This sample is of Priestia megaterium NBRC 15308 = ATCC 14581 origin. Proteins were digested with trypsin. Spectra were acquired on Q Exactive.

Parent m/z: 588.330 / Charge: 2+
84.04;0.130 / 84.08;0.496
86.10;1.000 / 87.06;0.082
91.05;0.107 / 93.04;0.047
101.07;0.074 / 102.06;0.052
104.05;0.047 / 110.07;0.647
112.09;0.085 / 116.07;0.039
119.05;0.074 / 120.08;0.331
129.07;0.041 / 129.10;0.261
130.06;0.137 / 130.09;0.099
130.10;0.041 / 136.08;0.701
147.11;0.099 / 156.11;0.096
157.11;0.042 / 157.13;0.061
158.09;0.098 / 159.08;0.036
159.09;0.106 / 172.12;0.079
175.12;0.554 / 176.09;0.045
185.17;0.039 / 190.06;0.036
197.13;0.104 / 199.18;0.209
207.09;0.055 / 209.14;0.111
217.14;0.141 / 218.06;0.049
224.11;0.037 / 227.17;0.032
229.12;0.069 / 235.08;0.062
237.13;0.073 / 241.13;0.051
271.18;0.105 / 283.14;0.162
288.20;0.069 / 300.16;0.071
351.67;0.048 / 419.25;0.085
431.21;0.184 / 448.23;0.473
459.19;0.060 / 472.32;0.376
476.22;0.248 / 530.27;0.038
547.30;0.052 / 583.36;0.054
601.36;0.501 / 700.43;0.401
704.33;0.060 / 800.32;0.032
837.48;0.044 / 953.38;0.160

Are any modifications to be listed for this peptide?
Yes, it has cyclisation to pyroglutamate on the N-terminus.

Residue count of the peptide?
The peptide has 10 residues.

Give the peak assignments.
  84.04 a1
  86.10 L/I immonium
  87.06 N immonium
  101.07 Q immonium
  102.06 E immonium
  110.07 H immonium
  112.09 R-NH3 immonium
  157.11 y1-H2O
  158.09 y1-NH3
  175.12 y1
  197.13 a2
  199.18 internal II-CO
  209.14 internal HV-CO
  227.17 internal II
  229.12 internal VE
  237.13 internal HV
  271.18 y2-NH3
  288.20 y2
  300.16 internal VEA
  419.25 y7++
  448.23 a4
  459.19 b4-NH3
  472.32 y4
  476.22 b4
  583.36 y5-H2O
  601.36 y5
  700.43 y6
  704.33 b6

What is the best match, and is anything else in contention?
1) [Gln->pyro-Glu]-QINHVEAIIR (almost certain)

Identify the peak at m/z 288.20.
That peak, m/z 288.20, is y2: the last 2 residues (IR), charge 1+.

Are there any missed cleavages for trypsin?
It has none.